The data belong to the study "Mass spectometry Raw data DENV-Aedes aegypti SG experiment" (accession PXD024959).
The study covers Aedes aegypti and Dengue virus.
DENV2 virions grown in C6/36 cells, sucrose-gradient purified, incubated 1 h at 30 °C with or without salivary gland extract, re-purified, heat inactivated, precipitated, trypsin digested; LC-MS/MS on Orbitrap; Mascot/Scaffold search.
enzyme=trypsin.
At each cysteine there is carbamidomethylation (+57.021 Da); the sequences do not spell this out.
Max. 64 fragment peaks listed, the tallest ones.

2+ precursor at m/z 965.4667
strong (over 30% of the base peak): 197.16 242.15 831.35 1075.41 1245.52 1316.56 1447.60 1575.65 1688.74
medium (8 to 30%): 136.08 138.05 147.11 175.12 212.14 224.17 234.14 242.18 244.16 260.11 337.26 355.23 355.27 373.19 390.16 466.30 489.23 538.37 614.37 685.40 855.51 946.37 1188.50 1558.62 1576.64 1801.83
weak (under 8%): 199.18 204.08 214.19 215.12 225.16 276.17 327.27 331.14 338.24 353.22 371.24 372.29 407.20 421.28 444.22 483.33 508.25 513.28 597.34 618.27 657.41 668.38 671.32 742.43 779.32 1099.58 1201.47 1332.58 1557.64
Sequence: KLLQMAGIEDCYTMTR [99%]
Formula: C81H136N22O26S3
Precursor mass error: +1.6 ppm
Share of listed intensity explained: 81%
Bond coverage: 15 of 15
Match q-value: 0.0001
Source protein: Small ribosomal subunit protein uS5 (AaeL_AAEL010168, A6KVU4)
Organism: Aedes aegypti
Observed mass: 1928.919 Da
Assignments: {"136.08": "imm Y", "175.12": "y1", "214.19": "a2", "224.17": "b2-H2O", "225.16": "b2-NH3", "242.15": "int. LQ", "242.18": "b2", "260.11": "int. QM", "276.17": "y2", "327.27": "a3", "331.14": "int. QMA", "337.26": "b3-H2O", "338.24": "b3-NH3", "355.23": "int. LLQ", "355.27": "b3", "373.19": "int. LQM", "407.20": "y3", "444.22": "int. LQMA", "466.30": "b4-NH3", "483.33": "b4", "508.25": "y4", "597.34": "b5-NH3", "614.37": "b5", "657.41": "a6", "668.38": "b6-NH3", "671.32": "y5", "685.40": "b6", "742.43": "b7", "779.32": "y13-H2O²⁺", "831.35": "y6", "855.51": "b8", "946.37": "y7", "1075.41": "y8", "1099.58": "b10", "1188.50": "y9", "1245.52": "y10", "1316.56": "y11", "1447.60": "y12", "1557.64": "y13-H2O", "1558.62": "y13-NH3", "1575.65": "y13", "1688.74": "y14", "1801.83": "y15"}